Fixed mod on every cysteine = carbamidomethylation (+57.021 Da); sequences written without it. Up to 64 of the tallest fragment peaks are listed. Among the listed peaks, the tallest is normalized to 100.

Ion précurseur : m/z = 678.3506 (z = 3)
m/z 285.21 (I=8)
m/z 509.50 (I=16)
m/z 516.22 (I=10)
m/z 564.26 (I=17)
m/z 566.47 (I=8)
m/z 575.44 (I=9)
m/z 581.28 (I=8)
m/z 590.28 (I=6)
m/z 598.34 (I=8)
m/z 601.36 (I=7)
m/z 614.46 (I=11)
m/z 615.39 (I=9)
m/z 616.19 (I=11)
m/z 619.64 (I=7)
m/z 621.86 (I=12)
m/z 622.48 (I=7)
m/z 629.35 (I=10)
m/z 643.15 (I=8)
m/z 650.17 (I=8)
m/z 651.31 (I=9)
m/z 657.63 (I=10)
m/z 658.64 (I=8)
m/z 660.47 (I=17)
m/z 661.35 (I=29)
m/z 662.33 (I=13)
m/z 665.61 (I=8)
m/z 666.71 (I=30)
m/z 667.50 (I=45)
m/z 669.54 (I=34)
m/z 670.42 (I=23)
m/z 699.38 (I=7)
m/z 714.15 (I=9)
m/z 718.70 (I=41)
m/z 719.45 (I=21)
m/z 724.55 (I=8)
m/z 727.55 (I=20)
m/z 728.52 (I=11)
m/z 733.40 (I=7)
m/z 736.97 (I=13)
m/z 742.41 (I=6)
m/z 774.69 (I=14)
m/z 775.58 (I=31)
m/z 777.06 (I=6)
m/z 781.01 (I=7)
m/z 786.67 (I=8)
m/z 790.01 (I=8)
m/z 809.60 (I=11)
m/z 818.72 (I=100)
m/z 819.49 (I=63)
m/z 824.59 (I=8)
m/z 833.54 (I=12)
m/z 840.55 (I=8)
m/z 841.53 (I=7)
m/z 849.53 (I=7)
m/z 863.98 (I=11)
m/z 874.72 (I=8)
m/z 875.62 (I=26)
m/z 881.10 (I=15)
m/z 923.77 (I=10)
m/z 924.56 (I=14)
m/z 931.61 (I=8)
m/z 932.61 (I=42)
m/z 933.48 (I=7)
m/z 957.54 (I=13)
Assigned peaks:
y12^2	718.70
y14^2 +SL	818.72
y16^3 +NI	621.86
b3 +GLN	285.21
b6 +ISL	598.34
y5-18	661.35
b6-17	581.28
b7-18	667.50
b14-18^2	742.41
y5-18 13C	662.33
Potential peptides:
#1 GLNISLSTDDPLQFHFTK	high
Modifications: none
Monoisotopic mass: 2032.0266 Da
Error: +1.7 ppm
Matched intensity: 27%
Cleavages seen: 4 of 17
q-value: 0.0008
Measured neutral mass: 2032.030 Da

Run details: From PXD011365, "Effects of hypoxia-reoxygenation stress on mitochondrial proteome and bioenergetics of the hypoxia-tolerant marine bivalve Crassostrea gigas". Source species: Magallana gigas. Sample details: material: gill mitochondria; extract: phosphoprotein-enriched mitochondrial proteins. Proteins were cut into peptides with trypsin. Fragmentation by CID. MS2 resolution: low (0.5 m/z tolerance).